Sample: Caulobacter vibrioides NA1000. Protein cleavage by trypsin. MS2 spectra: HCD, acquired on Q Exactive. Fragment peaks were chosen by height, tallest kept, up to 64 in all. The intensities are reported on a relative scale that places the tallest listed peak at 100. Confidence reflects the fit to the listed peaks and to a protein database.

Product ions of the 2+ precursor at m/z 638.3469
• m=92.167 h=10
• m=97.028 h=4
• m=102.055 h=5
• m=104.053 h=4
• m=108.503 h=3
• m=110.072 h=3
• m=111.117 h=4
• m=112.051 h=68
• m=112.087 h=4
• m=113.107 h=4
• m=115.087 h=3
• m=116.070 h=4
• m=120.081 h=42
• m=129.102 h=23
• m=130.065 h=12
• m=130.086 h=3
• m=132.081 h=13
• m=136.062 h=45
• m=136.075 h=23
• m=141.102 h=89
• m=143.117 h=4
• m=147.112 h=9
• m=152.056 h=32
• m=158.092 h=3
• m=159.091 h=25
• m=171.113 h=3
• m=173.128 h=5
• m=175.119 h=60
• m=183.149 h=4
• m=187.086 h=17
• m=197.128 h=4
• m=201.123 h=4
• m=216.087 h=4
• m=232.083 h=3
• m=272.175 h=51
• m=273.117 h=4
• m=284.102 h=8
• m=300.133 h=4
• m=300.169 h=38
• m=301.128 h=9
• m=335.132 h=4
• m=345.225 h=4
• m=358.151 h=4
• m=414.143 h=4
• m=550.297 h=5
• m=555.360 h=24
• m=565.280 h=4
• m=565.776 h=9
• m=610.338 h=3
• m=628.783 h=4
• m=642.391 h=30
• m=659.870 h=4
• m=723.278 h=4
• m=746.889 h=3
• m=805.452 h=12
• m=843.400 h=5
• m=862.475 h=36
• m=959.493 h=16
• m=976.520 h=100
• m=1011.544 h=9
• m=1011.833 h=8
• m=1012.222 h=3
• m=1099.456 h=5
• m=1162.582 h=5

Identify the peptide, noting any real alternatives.
- IWNGYSPLGLR (0.99)

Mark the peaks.
976.520	y9+
175.119	y1+
272.175	a2+
300.169	b2+
862.475	y8+
642.391	y6+
159.091	imm. W
555.360	y5+
136.075	imm. Y
959.493	y9-NH3+
805.452	y7+
301.128	int. WN
112.087	imm. R-NH3
143.117	int. LG-CO
345.225	y3+
335.132	int. NGY
358.151	int. WNG
171.113	int. LG
158.092	y1-NH3+

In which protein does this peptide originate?
Microsomal dipeptidase (CCNA_02832, A0A0H3CAT8), residues 208 to 218.

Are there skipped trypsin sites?
None.

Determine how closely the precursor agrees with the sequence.
The m/z should be 638.3459 in theory, so the error is +1.6 ppm.

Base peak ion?
The peak at m/z 976.520 belongs to y9+, i.e. the last 9 residues (NGYSPLGLR), charge 1+.